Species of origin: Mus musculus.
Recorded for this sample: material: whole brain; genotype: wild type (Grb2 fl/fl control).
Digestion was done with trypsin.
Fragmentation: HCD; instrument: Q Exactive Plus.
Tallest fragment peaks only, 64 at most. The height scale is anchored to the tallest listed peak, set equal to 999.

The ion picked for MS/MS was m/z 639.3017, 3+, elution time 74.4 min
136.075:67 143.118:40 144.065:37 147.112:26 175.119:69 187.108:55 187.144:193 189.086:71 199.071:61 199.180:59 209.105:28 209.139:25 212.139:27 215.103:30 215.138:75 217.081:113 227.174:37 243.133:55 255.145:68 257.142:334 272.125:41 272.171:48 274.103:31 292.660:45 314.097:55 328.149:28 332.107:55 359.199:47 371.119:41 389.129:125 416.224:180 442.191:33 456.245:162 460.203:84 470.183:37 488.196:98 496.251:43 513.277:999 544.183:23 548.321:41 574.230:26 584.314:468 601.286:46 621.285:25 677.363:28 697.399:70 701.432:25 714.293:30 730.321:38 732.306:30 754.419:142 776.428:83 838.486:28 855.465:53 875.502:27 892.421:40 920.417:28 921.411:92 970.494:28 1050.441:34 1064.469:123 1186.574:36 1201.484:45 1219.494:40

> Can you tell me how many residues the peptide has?
19 residues.

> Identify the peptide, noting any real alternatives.
1. DTDGVLETDDTGIAPGSPR (prob. 99%)

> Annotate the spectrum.
175.12 is y1, 272.17 is y2, 359.20 is y3, 416.22 is y4, 513.28 is y5, 257.14 is y5^2, 584.31 is y6, 292.66 is y6^2, 697.40 is y7, 754.42 is y8, 855.47 is y9, 970.49 is y10, 1186.57 is y12, 217.08 is b2, 332.11 is b3, 389.13 is b4, 488.20 is b5, 601.29 is b6, 730.32 is b7, 1219.49 is b12, 255.15 is y2-NH3, 496.25 is y5-NH3, 892.42 is y18-NH3^2, 199.07 is b2-H2O, 314.10 is b3-H2O, 371.12 is b4-H2O, 470.18 is b5-H2O, 1201.48 is b12-H2O, 189.09 is a2, 460.20 is a5, 215.14 is LE-CO internal, 243.13 is LE internal, 272.13 is DGV internal, 274.10 is TDG internal

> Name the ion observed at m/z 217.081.
Peak at m/z 217.081, assigned b2: the first 2 residues (DT), charge 1+.

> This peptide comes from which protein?
Receptor-type tyrosine-protein phosphatase zeta (Ptprz1, B9EKR1), residues 1574 to 1592.